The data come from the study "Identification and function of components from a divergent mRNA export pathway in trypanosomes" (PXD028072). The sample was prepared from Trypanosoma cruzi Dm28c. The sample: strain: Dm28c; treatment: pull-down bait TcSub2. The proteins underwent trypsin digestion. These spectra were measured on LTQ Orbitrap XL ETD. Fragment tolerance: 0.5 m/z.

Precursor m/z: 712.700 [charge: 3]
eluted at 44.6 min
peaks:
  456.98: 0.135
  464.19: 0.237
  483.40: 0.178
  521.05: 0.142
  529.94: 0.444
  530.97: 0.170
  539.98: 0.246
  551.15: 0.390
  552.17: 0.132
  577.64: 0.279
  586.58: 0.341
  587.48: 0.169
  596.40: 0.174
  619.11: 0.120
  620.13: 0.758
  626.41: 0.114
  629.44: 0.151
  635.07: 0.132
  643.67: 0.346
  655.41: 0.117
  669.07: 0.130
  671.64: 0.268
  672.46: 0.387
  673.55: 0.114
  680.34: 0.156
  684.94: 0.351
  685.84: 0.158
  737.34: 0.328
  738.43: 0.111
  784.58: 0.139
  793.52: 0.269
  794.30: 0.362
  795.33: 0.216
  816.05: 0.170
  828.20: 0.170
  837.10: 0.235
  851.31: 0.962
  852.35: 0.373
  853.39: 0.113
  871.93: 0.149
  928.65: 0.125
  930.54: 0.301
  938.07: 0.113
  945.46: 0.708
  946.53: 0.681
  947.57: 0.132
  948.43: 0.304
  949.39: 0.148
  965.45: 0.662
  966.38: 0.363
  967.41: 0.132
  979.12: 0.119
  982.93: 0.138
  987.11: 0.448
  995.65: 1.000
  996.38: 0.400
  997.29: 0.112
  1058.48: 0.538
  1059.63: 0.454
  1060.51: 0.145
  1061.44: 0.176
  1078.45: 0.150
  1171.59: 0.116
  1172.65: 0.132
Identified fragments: 464.19 [y4], 551.15 [y5], 680.34 [y6], 737.34 [y7], 794.30 [y8], 851.31 [y9], 965.45 [y10], 483.40 [y10(2+)], 1078.45 [y11], 539.98 [y11(2+)], 596.40 [y12(2+)], 982.93 [y19(2+)], 945.46 [b9], 1058.48 [b10], 529.94 [b10(2+)], 1171.59 [b11], 586.58 [b11(2+)], 643.67 [b12(2+)], 793.52 [b16(2+)], 837.10 [b17(2+)], 995.65 [b20(2+)], 1061.44 [y11-NH3], 552.17 [y5 M+1], 738.43 [y7 M+1], 795.33 [y8 M+1], 852.35 [y9 M+1], 966.38 [y10 M+1], 1059.63 [b10 M+1]
Possible identities:
1. ATITKDDTVLLNGGGESSMVK (99%)
PTMs: none
Chemical formula: C89H154N24O34S
Explained intensity: 56%
Measured neutral mass: 2135.078 Da
Order taken from the database: A1-T2, I3-V9, S18-V20